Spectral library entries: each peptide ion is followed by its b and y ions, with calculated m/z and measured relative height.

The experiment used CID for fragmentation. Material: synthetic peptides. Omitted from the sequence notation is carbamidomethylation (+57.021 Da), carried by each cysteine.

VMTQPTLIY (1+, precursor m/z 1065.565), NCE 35
332.16 (2) b3+; 408.25 (10) y3+; 460.22 (24) b4+; 509.30 (7) y4+
557.28 (3) b5+; 606.35 (479) y5+; 658.32 (35) b6+; 734.41 (44) y6+
771.41 (522) b7+; 835.46 (57) y7+; 884.49 (1000) b8+; 966.50 (15) y8+

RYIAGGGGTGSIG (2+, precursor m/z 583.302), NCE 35
189.12 (83) y2+; 276.16 (23) y3+; 320.17 (32) b2+; 333.18 (28) y4+
338.18 (3) b7++; 417.22 (40) b9++; 433.26 (268) b3+; 434.22 (87) y5+
445.73 (129) b10++; 489.24 (331) b11++; 491.25 (46) y6+; 504.29 (298) b4+
545.79 (1000) b12++; 548.27 (68) y7+; 561.31 (165) b5+; 605.29 (32) y8+
618.34 (65) b6+; 662.31 (190) y9+; 675.36 (58) b7+; 732.38 (74) b8+
733.35 (271) y10+; 833.43 (167) b9+; 846.43 (42) y11+; 890.45 (128) b10+
977.48 (459) b11+; 1090.56 (1) b12+

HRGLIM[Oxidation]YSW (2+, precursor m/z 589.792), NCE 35
205.10 (208) y1+; 289.18 (11) b5++; 292.13 (187) y2+; 294.17 (94) b2+
351.19 (10) b3+; 362.70 (203) b6++; 444.23 (305) b7++; 455.19 (63) y3+
464.27 (175) b4+; 487.75 (1000) b8++; 521.26 (27) y8++; 577.36 (352) b5+
602.23 (39) y4+; 715.31 (37) y5+; 724.39 (261) b6+; 828.40 (5) y6+
885.42 (48) y7+; 887.46 (205) b7+; 974.49 (267) b8+; 1041.52 (28) y8+

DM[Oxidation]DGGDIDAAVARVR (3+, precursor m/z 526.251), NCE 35
175.12 (1) y1+; 251.17 (1) y4++; 263.07 (104) b2+; 274.19 (1) y2+
300.70 (4) y5++; 336.22 (6) y6++; 371.74 (87) y7++; 378.10 (52) b3+
429.25 (45) y8++; 435.12 (13) b4+; 485.79 (103) y9++; 492.14 (8) b5+
501.33 (3) y4+; 543.31 (46) y10++; 571.82 (104) y11++; 600.33 (580) y12++
600.39 (580) y5+; 607.17 (11) b6+; 652.28 (4) b13++; 657.84 (1000) y13++
671.43 (1) y6+; 701.82 (5) b14++; 720.25 (3) b7+; 731.36 (2) y14++
742.47 (3) y7+; 835.28 (7) b8+; 857.50 (1) y8+; 906.31 (1) b9+
970.58 (1) y9+; 977.35 (1) b10+; 1142.63 (1) y11+

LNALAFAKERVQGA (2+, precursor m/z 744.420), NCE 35
228.13 (105) b2+; 275.14 (27) y3+; 299.17 (307) b3+; 374.20 (18) y4+
394.22 (23) y7++; 412.26 (63) b4+; 415.25 (7) b8++; 429.74 (46) y8++
483.29 (87) b5+; 503.28 (72) y9++; 530.30 (295) y5+; 538.80 (140) y10++
557.82 (130) b10++; 595.34 (210) y11++; 607.36 (110) b11++; 630.36 (72) b6+
630.86 (353) y12++; 659.35 (549) y6+; 671.39 (336) b12++; 687.88 (224) y13++
699.90 (298) b13++; 701.40 (106) b7+; 787.44 (532) y7+; 829.49 (34) b8+
858.48 (762) y8+; 958.54 (123) b9+; 1005.55 (1000) y9+; 1076.58 (711) y10+
1114.64 (132) b10+; 1189.67 (110) y11+; 1213.71 (179) b11+; 1260.71 (66) y12+
1341.76 (14) b12+; 1374.75 (3) y13+

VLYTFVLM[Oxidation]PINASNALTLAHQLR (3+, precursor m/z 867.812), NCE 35
277.16 (1) y4++; 288.20 (2) y2+; 312.68 (1) y5++; 369.22 (1) y6++
376.22 (11) b3+; 416.26 (9) y3+; 419.75 (2) y7++; 476.29 (2) y8++
477.27 (20) b4+; 553.32 (28) y4+; 568.83 (2) y10++; 612.35 (11) y11++
624.34 (98) b5+; 624.36 (98) y5+; 704.89 (17) y13++; 723.41 (111) b6+
737.44 (35) y6+; 761.43 (15) y14++; 809.95 (1000) y15++; 836.49 (114) b7+
838.49 (29) y7+; 951.57 (12) y8+; 983.53 (144) b8+; 1022.61 (6) y9+
1080.58 (3) b9+; 1093.59 (1) b20++; 1136.65 (4) y10+; 1193.66 (7) b10+
1214.16 (2) b22++; 1223.69 (7) y11+; 1294.72 (6) y12+; 1378.74 (1) b12+
1408.77 (9) y13+; 1465.78 (1) b13+; 1521.85 (1) y14+; 1579.82 (1) b14+
1618.90 (4) y15+; 1765.94 (1) y16+; 1864.99 (1) b17+; 1978.07 (1) b18+
1978.09 (1) y18+

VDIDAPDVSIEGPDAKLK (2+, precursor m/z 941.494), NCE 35
328.19 (35) b3+; 388.29 (96) y3+; 443.21 (119) b4+; 459.33 (401) y4+
514.25 (300) b5+; 529.30 (19) y10++; 574.36 (65) y5+; 578.83 (55) y11++
611.30 (64) b6+; 636.35 (51) y12++; 671.41 (187) y6+; 684.87 (182) y13++
726.33 (158) b7+; 728.43 (904) y7+; 777.90 (104) y15++; 825.40 (305) b8+
857.47 (465) y8+; 868.44 (138) b17++; 891.96 (26) y17++; 912.43 (152) b9+
970.56 (236) y9+; 1025.52 (47) b10+; 1057.59 (813) y10+; 1154.56 (125) b11+
1156.66 (456) y11+; 1211.58 (40) b12+; 1271.68 (92) y12+; 1308.63 (3) b13+
1368.74 (1000) y13+; 1423.66 (68) b14+; 1439.77 (85) y14+; 1494.70 (11) b15+
1554.80 (27) y15+; 1622.79 (10) b16+; 1667.89 (3) y16+; 1735.87 (8) b17+

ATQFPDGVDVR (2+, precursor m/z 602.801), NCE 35
173.09 (3) b2+; 175.12 (6) y1+; 273.16 (1) y5++; 274.19 (114) y2+
301.15 (130) b3+; 379.20 (48) y7++; 389.21 (79) y3+; 448.22 (404) b4+
452.73 (10) y8++; 488.28 (13) y4+; 516.76 (317) y9++; 545.27 (74) b5+
545.30 (74) y5+; 567.28 (24) y10++; 660.30 (54) b6+; 660.33 (54) y6+
717.32 (6) b7+; 757.38 (1000) y7+; 816.39 (48) b8+; 904.45 (387) y8+
931.42 (89) b9+; 1030.48 (23) b10+; 1032.51 (31) y9+

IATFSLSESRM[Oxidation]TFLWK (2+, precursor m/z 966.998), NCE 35
286.18 (5) b3+; 333.19 (382) y2+; 433.24 (48) b4+; 446.28 (304) y3+
520.28 (128) b5+; 542.78 (54) y8++; 593.34 (235) y4+; 607.31 (16) y9++
620.31 (105) b11++; 633.36 (110) b6+; 670.83 (196) b12++; 694.39 (191) y5+
707.36 (153) y11++; 720.39 (143) b7+; 744.36 (324) b13++; 824.41 (172) y13++
841.43 (158) y6+; 849.44 (292) b8+; 874.94 (453) y14++; 893.95 (411) b15++
910.46 (366) y15++; 936.47 (925) b9+; 997.53 (67) y7+; 1084.56 (400) y8+
1092.57 (164) b10+; 1213.60 (156) y9+; 1239.60 (132) b11+; 1300.64 (345) y10+
1340.65 (167) b12+; 1413.72 (132) y11+; 1487.72 (456) b13+; 1500.75 (59) y12+
1600.80 (1000) b14+; 1748.87 (13) y14+; 1786.88 (310) b15+

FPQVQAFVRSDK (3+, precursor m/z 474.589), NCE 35
147.11 (22) y1+; 175.09 (5) y3++; 245.13 (80) b2+; 253.14 (4) y4++
262.14 (4) y2+; 302.67 (10) y5++; 349.17 (10) y3+; 373.19 (31) b3+
376.21 (38) y6++; 411.73 (69) y7++; 505.27 (24) y4+; 525.29 (294) y9++
537.30 (17) b9++; 580.81 (291) b10++; 589.32 (837) y10++; 600.31 (21) b5+
604.34 (48) y5+; 637.85 (1000) y11++; 638.33 (1000) b11++; 671.35 (32) b6+
751.41 (21) y6+; 818.42 (7) b7+; 822.45 (28) y7+; 917.49 (4) b8+
950.51 (15) y8+; 1049.57 (6) y9+; 1160.62 (1) b10+

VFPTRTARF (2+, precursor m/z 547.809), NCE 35
166.09 (134) y1+; 247.14 (142) b2+; 301.18 (10) b5++; 322.19 (61) y2+
325.69 (32) y5++; 344.20 (13) b3+; 376.21 (52) y6++; 387.22 (14) b7++
393.22 (40) y3+; 424.74 (701) y7++; 445.24 (26) b4+; 465.27 (1000) b8++
494.27 (269) y4+; 498.27 (187) y8++; 601.35 (52) b5+; 650.37 (4) y5+
702.39 (26) b6+; 751.42 (34) y6+; 773.43 (72) b7+; 848.47 (88) y7+
929.53 (74) b8+

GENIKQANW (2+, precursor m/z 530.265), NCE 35
187.07 (117) b2+; 205.10 (468) y1+; 301.11 (228) b3+; 319.14 (396) y2+
371.20 (10) b7++; 380.21 (7) y6++; 390.18 (39) y3+; 414.20 (543) b4+
428.22 (150) b8++; 437.23 (607) y7++; 501.75 (52) y8++; 518.24 (166) y4+
542.29 (28) b5+; 646.33 (920) y5+; 670.35 (153) b6+; 741.39 (626) b7+
759.41 (128) y6+; 855.43 (1000) b8+; 873.46 (192) y7+

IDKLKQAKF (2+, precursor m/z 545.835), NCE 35
166.09 (9) y1+; 229.12 (26) b2+; 247.14 (1) y4++; 294.18 (49) y2+
311.19 (20) y5++; 357.21 (53) b3+; 363.73 (3) b6++; 365.22 (36) y3+
367.73 (2) y6++; 399.25 (8) b7++; 431.78 (576) y7++; 463.30 (1000) b8++
470.30 (151) b4+; 489.29 (199) y8++; 493.28 (61) y4+; 598.39 (40) b5+
621.37 (178) y5+; 726.45 (41) b6+; 734.46 (181) y6+; 797.49 (131) b7+
862.55 (55) y7+; 925.58 (14) b8+; 977.58 (21) y8+